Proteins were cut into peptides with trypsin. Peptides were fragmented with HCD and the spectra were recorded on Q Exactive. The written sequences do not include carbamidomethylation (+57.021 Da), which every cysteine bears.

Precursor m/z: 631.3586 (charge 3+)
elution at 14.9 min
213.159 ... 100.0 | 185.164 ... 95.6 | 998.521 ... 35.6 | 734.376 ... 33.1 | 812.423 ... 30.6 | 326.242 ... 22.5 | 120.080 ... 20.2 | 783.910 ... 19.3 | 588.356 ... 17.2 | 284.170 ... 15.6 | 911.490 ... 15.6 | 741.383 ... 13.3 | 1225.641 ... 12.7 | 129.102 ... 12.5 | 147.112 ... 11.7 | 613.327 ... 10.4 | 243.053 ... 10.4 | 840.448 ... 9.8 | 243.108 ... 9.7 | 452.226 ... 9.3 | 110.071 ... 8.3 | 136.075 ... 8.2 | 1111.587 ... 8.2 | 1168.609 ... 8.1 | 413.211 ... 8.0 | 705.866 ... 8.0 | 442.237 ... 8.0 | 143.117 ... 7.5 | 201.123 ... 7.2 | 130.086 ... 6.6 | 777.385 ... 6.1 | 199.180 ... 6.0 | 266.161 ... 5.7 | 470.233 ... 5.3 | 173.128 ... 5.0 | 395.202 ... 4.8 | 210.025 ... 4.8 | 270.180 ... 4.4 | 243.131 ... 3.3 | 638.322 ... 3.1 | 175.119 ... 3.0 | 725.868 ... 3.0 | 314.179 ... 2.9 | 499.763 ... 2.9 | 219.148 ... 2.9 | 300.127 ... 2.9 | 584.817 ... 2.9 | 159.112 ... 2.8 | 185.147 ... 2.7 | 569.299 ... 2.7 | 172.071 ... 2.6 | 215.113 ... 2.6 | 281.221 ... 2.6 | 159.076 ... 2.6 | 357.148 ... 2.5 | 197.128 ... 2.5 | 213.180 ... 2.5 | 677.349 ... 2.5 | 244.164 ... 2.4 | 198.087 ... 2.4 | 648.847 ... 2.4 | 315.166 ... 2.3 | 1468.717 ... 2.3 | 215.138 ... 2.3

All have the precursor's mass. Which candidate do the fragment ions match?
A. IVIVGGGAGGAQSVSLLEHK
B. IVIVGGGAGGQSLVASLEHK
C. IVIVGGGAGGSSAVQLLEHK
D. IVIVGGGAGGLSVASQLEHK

The peptide is IVIVGGGAGGLSVASQLEHK (D). Matched b and y ion counts: 15 for A, 15 for B, 15 for C and 19 for D.

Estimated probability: 99%
Annotation: 213.159 b2, 185.164 a2, 998.521 y9, 734.376 y16++, 812.423 y7, 326.242 b3, 783.910 y17++, 284.170 y2, 911.490 y8, 741.383 y6, 1225.641 y12, 129.102 y1-H2O, 147.112 y1, 613.327 y12++, 840.448 y18++, 243.108 internal GGGA, 110.071 Imm-H, 413.211 y3, 705.866 y15++, 201.123 internal LS, 130.086 y1-NH3, 266.161 y2-H2O, 173.128 internal LS-CO, 395.202 y3-H2O, 270.180 internal IVG, 243.131 internal LE, 725.868 y16-NH3++, 499.763 y9++, 584.817 y11++, 172.071 internal GGG, 159.076 internal AS, 677.349 y14++, 648.847 y13++, 315.166 internal GGLS, 215.138 internal LE-CO